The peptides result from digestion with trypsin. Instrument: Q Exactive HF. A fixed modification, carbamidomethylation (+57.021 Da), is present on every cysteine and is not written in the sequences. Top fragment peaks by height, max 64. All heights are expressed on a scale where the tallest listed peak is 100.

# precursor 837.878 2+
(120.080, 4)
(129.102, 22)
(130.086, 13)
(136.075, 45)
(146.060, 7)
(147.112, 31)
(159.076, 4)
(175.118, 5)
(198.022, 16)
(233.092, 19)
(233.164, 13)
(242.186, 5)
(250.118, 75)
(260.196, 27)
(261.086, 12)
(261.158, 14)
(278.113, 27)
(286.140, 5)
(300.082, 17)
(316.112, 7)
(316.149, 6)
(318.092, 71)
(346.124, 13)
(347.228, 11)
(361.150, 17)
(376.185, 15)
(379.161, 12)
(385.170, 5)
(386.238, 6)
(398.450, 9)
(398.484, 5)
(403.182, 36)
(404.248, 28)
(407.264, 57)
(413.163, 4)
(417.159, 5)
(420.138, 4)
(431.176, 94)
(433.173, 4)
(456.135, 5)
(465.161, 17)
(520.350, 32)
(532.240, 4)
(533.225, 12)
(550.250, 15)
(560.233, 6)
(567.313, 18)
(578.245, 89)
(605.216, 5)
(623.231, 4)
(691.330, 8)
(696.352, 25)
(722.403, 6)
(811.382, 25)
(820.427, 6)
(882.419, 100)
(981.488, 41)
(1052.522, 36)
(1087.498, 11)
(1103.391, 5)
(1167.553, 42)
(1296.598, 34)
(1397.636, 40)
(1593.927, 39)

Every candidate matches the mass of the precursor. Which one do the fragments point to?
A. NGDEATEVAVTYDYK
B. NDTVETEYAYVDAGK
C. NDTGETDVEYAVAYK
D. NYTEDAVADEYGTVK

Selected: D, NYTEDAVADEYGTVK. How many b and y ions match? 2 for A, 1 for B, 1 for C and 15 for D.

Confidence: 0.99
Explained peaks:
y8 882.419
a2 250.118
imm(Y) 136.075
y11 1167.553
y9 981.488
y13 1397.636
y10 1052.522
y12 1296.598
y1 147.112
y4 404.248
b2 278.113
y7 811.382
y6 696.352
y1-H2O 129.102
y5 567.313
DEYG internal 465.161
b3-H2O 361.150
y1-NH3 130.086
TED internal 346.124
b2-NH3 261.086
b3 379.161
y3 347.228
EDA internal 316.112
y4-H2O 386.238
DAV internal 286.140
TEDA internal 417.159
b5-H2O 605.216
GT internal 159.076
b5 623.231